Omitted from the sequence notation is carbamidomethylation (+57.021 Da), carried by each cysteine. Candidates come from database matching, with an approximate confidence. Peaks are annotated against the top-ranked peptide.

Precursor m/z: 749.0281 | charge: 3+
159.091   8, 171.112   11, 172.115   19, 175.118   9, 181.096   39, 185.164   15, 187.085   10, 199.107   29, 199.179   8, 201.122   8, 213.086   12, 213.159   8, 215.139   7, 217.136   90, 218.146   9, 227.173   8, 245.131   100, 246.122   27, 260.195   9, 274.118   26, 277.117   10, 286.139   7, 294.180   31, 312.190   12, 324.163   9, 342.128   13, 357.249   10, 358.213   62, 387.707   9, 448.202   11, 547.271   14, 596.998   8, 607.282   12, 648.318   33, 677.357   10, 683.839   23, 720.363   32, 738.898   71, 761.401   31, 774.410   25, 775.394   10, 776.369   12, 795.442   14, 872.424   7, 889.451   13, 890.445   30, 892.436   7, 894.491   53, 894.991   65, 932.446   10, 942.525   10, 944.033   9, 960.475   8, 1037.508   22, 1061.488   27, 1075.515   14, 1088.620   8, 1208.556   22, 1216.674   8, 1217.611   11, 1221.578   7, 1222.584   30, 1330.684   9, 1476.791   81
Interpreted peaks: 648.32 y6; 720.36 b7; 761.40 y7; 890.45 y8; 1061.49 b10; 1208.56 b11; 1037.51 y9; 547.27 y5; 342.13 internal PDE; 607.28 b6; 448.20 y4; 932.45 b9; 324.16 b3; 201.12 y2-NH3
Peptide call: SVHPADIPDEFFELTVDDAK (99%)
Mods: none | Calculated mass: 2244.0586 Da | Share of listed intensity explained: 20% | Bonds covered: 11 of 19 | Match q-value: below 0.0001 | Source protein: Tether containing UBX domain for GLUT4 (100113923, A0A7M7H6K3) | Residues: 304-323 | Species: Nasonia vitripennis | Neutral mass: 2244.062 Da | Order taken from the database: S1-H3, P4-D6, P8-D9, D17-K20
Further peaks fit a co-eluting peptide: MIIVPTIPYQESELKEILK, charge 3, m/z 748.76; its peaks: 245.13 b2; 260.20 y2; 358.21 b3; 1088.62 y9; 1216.67 y10; 1476.79 y12

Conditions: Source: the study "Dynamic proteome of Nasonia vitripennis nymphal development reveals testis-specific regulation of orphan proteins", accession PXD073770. Origin (species): Nasonia vitripennis. The digest was prepared with trypsin. Mass spectrometer: Q Exactive HF.